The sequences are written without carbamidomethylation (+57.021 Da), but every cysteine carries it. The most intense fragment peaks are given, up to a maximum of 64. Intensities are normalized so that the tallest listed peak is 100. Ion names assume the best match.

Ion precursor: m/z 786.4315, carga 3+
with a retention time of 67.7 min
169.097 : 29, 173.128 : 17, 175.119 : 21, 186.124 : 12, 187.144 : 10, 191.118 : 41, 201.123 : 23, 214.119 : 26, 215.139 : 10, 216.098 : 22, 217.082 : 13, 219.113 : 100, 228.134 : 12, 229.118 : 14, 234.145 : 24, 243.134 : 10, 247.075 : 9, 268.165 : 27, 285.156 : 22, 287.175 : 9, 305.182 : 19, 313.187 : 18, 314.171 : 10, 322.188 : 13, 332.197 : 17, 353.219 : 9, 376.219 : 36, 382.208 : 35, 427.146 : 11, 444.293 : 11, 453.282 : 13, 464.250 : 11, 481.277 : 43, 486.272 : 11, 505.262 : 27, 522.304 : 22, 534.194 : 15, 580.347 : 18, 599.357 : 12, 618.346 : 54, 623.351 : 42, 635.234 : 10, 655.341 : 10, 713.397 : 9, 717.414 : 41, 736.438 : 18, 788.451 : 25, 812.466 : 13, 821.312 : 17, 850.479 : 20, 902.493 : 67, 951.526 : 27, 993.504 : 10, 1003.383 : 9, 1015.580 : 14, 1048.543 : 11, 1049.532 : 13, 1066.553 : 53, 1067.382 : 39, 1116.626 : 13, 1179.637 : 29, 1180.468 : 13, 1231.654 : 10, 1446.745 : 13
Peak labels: y2 at 234.145; y3 at 305.182; y4 at 376.219; y5 at 505.262; y6 at 618.346; y7 at 717.414; y8 at 788.451; y9 at 902.493; y10 at 1015.580; y11 at 1116.626; y12 at 1231.654; y14 at 1446.745; b2 at 219.113; b3 at 332.197; b6 at 599.357; b7 at 713.397; b8 at 812.466; y3-H2O at 287.175; a2 at 191.118; int. PAV at 268.165; int. AVN at 285.156; int. VNV at 313.187; int. LEA at 314.171; int. ALPA at 353.219; int. PAVN at 382.208; int. PAVNV at 481.277; int. PAVNVV at 580.347
First choice: FALPAVNVVNTDTINAVLEAASK
Probability correct: 99%
Modifications: none
Formula: C105H173N27O34
Monoisotopic mass: 2356.2638 Da
Intensity explained: 53%
Backbone bonds with an ion: 17 of 22
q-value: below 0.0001
Protein match: Fructose-bisphosphate aldolase (fbaA, B6EMW3)
Location: 30-52
Likely interfering peptide: M[+15.9949]KDDEWMDILDTNLTSIFR (3+, m/z 787.04): y1 at 175.119; y2 at 322.188; y4 at 522.304; y5 at 623.351; b5 at 635.234; y6 at 736.438; b6 at 821.312; y7 at 850.479; y8 at 951.526; y9 at 1066.553; b8 at 1067.382; y10 at 1179.637; b9 at 1180.468

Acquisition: Origin (species): Aliivibrio salmonicida LFI1238. The sample: strain: LFI1238; medium: minimal medium with 1% beta-chitin as sole carbon source; time: mid-exponential phase. Digestion of the proteins employed trypsin. How were the spectra acquired? On Q Exactive, using HCD.